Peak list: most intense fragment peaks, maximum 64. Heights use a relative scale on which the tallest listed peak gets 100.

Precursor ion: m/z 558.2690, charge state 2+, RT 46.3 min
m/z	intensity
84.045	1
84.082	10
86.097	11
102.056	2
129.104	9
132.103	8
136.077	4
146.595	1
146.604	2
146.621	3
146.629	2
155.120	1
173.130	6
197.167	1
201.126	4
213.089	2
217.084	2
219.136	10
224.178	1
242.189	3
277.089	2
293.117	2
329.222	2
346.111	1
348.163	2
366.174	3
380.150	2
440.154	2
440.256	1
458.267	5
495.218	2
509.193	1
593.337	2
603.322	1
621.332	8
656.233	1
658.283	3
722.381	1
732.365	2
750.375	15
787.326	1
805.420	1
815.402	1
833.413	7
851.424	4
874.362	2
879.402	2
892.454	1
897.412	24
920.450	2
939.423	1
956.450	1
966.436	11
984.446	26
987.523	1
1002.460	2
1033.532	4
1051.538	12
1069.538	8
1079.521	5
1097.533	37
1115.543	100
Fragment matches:
| m/z | ion |
|---|---|
| 84.045 | Imm-E-H2O |
| 84.082 | Imm-K-NH3 |
| 86.097 | Imm-L/I |
| 102.056 | Imm-E |
| 132.103 | y1 |
| 136.077 | Imm-Y |
| 201.126 | y2-H2O |
| 219.136 | y2 |
| 224.178 | b2-H2O |
| 242.189 | b2 |
| 329.222 | b3 |
| 348.163 | y3-H2O |
| 366.174 | y3 |
| 380.150 | SEY internal |
| 440.154 | YEM[Oxidation] internal |
| 440.256 | b4-H2O |
| 458.267 | b4 |
| 495.218 | y4 |
| 509.193 | SEYE internal |
| 593.337 | a5 |
| 603.322 | b5-H2O |
| 621.332 | b5 |
| 658.283 | y5 |
| 722.381 | a6 |
| 732.365 | b6-H2O |
| 750.375 | b6 |
| 787.326 | y6 |
| 833.413 | b7-CH4SO |
| 874.362 | y7 |
| 879.402 | b7-H2O |
| 897.412 | b7 |
| 920.450 | b8-CH4SO |
| 956.450 | a8 |
| 966.436 | b8-H2O |
| 984.446 | b8 |
| 1115.543 | prec |
Possible identities:
  KLSEYEM[Oxidation]SI, 0.99
Mods: oxidation on M7 | Molecular formula: C48H78N10O18S | Monoisotopic mass: 1114.5216 Da | Precursor mass error: +1.6 ppm | Bond coverage: 7 of 8 | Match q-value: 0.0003 | From protein: Outer mitochondrial transmembrane helix translocase (ATAD1, Q8NBU5) | Location: 68-76 | Taxon: Homo sapiens | Order taken from the database: K1-L2

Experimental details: The sample derives from Homo sapiens. Sample details: run type: fraction series; strain: SK-N-MC expressing HLA-A*02:01; material: cells; health: Ewing sarcoma; treatment: untreated; extract: HLA class I peptides (bb7.2 immunoprecipitation); fraction: 1. The peptides under study were measured in the absence of a protease digestion step. These spectra were measured on Orbitrap Fusion.